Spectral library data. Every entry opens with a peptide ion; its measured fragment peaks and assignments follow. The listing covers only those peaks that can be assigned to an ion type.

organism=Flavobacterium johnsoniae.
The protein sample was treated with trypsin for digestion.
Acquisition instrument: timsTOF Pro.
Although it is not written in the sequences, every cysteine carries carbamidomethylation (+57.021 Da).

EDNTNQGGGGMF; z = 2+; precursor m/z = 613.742
297.13 26 y2
442.16 39 b4-H2O
460.17 29 b4
525.22 51 y6
556.20 32 b5-H2O
574.21 27 b5
653.27 31 y7
684.26 32 b6-H2O
685.25 65 b6-NH3
702.27 58 b6
741.28 29 b7-H2O
759.29 32 b7
767.31 26 y8
799.29 23 b8-NH3
855.32 24 b9-H2O
856.31 22 b9-NH3
873.33 38 b9
912.34 44 b10-H2O
913.33 96 b10-NH3
930.35 100 b10
1044.37 42 b11-NH3
1061.39 22 b11
Probability correct: 99%